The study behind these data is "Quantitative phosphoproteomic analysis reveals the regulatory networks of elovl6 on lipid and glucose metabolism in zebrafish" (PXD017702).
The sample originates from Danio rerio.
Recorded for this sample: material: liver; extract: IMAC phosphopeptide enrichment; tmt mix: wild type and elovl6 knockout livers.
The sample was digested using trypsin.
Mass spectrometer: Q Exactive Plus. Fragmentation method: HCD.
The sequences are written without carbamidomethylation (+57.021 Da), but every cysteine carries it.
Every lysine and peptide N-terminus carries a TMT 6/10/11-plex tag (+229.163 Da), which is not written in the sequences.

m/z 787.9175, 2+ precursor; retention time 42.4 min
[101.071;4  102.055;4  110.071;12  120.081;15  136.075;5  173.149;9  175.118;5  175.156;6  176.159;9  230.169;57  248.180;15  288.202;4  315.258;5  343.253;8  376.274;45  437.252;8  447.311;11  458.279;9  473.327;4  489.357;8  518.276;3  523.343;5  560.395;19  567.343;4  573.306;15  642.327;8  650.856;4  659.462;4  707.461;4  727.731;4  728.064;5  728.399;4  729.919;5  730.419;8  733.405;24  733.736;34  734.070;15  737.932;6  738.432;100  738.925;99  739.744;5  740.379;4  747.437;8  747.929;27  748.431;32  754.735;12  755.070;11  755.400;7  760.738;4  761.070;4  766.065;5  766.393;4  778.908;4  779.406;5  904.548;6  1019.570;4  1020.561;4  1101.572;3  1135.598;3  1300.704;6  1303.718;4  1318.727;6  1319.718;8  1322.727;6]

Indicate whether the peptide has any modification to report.
Yes, it bears phosphorylation on S4.

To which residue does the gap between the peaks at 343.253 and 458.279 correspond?
The residue matching the gap of 115.026 is aspartate (D), residue mass 115.027.

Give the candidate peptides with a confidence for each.
IDDS[+79.9663]QFAIK, probability 99%

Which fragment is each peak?
m/z 376.274: y1
m/z 489.357: y2
m/z 560.395: y3
m/z 707.461: y4
m/z 343.253: b1
m/z 458.279: b2
m/z 573.306: b3
m/z 904.548: y6-H3PO4
m/z 1019.570: y7-H3PO4
m/z 642.327: b4-H3PO4
m/z 1101.572: b8-H3PO4
m/z 315.258: a1
m/z 738.925: precursor-H3PO4²⁺
m/z 778.908: precursor-H2O²⁺
m/z 779.406: precursor-NH3²⁺
m/z 101.071: Imm-Q
m/z 120.081: Imm-F
m/z 230.169: tag ion

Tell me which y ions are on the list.
y1, y2, y3 and y4.

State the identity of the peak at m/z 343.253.
m/z: 343.253 | Ion: b1 | Description: the first residue (I), charge 1+

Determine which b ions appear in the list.
b1, b2 and b3.